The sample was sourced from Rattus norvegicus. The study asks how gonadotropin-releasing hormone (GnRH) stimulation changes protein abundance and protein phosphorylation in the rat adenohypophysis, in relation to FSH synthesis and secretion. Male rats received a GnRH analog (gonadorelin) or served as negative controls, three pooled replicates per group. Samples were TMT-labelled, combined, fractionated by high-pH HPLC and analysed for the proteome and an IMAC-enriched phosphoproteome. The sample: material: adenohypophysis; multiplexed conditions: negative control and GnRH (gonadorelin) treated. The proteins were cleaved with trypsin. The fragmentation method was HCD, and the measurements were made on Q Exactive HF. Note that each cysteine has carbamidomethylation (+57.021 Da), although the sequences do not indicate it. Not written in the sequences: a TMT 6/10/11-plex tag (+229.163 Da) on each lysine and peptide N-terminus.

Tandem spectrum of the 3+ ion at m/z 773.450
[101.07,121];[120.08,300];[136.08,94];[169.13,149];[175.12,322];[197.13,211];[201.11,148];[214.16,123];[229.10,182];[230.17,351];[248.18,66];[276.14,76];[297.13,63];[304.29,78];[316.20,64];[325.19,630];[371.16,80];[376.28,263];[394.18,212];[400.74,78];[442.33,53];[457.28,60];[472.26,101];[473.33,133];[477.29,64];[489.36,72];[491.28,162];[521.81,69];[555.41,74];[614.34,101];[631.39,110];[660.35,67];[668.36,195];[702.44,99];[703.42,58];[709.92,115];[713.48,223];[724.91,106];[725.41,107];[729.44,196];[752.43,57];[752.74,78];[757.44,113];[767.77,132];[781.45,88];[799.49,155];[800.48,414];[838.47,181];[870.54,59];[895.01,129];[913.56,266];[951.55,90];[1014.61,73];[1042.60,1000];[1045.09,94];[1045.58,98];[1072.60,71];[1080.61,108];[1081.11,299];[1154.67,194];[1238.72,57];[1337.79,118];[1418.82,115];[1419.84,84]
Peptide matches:
#1 SFCKPQELLNLLIER, probability 0.99
Elemental formula: C99[13C]8H178N24[15N]2O28S | Monoisotopic mass: 2317.3234 Da | Matched intensity: 26% | Bond coverage: 8 of 14 | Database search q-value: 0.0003 | Protein's organism: Rattus norvegicus | Residues whose order the peaks leave open: S1-K4, P5-E7, I13-E14
What each peak is:
[101.07,121] imm(Q);[120.08,300] imm(F);[136.08,94] ?;[169.13,149] ?;[175.12,322] y1;[197.13,211] ?;[201.11,148] ?;[214.16,123] ?;[229.10,182] ?;[230.17,351] tag ion;[248.18,66] ?;[276.14,76] ?;[297.13,63] ?;[304.29,78] ?;[316.20,64] ?;[325.19,630] ?;[371.16,80] ?;[376.28,263] ?;[394.18,212] ?;[400.74,78] ?;[442.33,53] ?;[457.28,60] ?;[472.26,101] ?;[473.33,133] ?;[477.29,64] ?;[489.36,72] ?;[491.28,162] b4^2;[521.81,69] ?;[555.41,74] ?;[614.34,101] ?;[631.39,110] ?;[660.35,67] ?;[668.36,195] b7^2;[702.44,99] ?;[703.42,58] ?;[709.92,115] ?;[713.48,223] ?;[724.91,106] b8^2;[725.41,107] b8^2 13C;[729.44,196] ?;[752.43,57] ?;[752.74,78] ?;[757.44,113] ?;[767.77,132] precursor-17^3;[781.45,88] b9^2;[799.49,155] ?;[800.48,414] ?;[838.47,181] b10^2;[870.54,59] y7;[895.01,129] b11^2;[913.56,266] ?;[951.55,90] b12^2;[1014.61,73] ?;[1042.60,1000] ?;[1045.09,94] ?;[1045.58,98] ?;[1072.60,71] b14^2;[1080.61,108] ?;[1081.11,299] ?;[1154.67,194] ?;[1238.72,57] ?;[1337.79,118] y11;[1418.82,115] ?;[1419.84,84] ?